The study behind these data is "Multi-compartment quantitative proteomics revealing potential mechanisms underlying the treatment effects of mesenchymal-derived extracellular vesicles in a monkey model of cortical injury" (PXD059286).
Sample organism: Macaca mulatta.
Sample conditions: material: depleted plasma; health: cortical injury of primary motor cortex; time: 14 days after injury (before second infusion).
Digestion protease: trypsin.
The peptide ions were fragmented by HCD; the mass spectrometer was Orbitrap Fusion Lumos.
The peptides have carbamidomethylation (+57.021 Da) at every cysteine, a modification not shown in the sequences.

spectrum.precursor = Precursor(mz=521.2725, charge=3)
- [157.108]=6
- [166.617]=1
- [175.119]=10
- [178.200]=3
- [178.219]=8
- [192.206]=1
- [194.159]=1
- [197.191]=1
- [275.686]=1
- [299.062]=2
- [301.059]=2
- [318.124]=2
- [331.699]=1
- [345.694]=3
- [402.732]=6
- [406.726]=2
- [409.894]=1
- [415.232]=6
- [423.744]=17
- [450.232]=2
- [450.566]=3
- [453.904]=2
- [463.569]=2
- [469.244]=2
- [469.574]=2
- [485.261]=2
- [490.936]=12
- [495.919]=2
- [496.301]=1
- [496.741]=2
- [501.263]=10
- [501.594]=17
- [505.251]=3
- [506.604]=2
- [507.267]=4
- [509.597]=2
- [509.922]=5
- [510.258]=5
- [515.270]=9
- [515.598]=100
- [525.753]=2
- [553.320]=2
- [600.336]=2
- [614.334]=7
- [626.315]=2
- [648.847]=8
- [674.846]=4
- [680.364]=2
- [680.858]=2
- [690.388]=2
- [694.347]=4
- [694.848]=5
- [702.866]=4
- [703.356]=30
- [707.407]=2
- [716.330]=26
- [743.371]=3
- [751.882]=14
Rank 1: RGPGKGHRPFHCR
Match confidence: firm, 99%
Runners-up: none
Modified residues: only the fixed ones
Molecular formula: C66H104N28O15S
Calculated mass: 1560.7957 Da
Precursor error: +0.0 ppm
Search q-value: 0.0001
Observed mass: 1560.796 Da
Order not shown by the fragments: G4-K5, P9-H11
Explained peaks: 157.108 y1-H2O; 175.119 y1; 318.124 y2-NH3; 345.694 b7++; 415.232 b8-NH3++; 423.744 b8++; 450.232 y11+++; 496.301 b5; 496.741 y7-NH3++; 505.251 y7++; 515.270 precursor-H2O+++; 515.598 precursor-NH3+++; 553.320 b6; 614.334 b11++; 626.315 y10++; 674.846 y11++; 690.388 b7; 694.347 b12++; 694.848 y12-NH3++; 703.356 y12++; 716.330 y5